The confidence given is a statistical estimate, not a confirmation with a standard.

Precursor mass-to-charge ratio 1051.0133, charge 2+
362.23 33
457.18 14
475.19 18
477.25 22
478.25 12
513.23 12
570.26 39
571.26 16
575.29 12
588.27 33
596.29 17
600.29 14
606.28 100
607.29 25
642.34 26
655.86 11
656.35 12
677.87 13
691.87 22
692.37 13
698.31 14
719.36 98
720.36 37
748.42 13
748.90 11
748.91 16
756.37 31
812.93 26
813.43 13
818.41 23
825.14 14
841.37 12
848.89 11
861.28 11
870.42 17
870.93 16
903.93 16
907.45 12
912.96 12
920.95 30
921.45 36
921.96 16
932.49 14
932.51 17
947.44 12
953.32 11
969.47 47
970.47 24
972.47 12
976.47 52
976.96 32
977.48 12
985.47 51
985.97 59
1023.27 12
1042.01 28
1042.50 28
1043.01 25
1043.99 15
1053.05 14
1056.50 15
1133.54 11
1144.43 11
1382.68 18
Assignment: RVENQENVSNLVIEDTEL
P(correct): 0.90
Modified residues: none
Calculated monoisotopic mass: 2100.0335 Da
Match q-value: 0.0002
Protein's organism: Homo sapiens
Fragment matches: 606.28 is y5; 719.36 is y6; 985.97 is b17²⁺; 969.47 is b8; 720.36 is y6 13C; 921.45 is b16²⁺; 588.27 is y5-H2O; 362.23 is y3; 756.37 is b6; 1042.01 is precursor-H2O²⁺; 607.29 is y5 13C; 970.47 is b8 13C; 818.41 is y7; 477.25 is y4; 1382.68 is b12; 870.42 is b7; 1056.50 is b9

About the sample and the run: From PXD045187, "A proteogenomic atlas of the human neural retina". Sample source (organism): Homo sapiens. Recorded for this sample: material: neural retina; clinical group: healthy (no visual impairment). The protease here was chymotrypsin. The measurements were made on timsTOF Pro 2. Fragment tolerance: 0.5 m/z.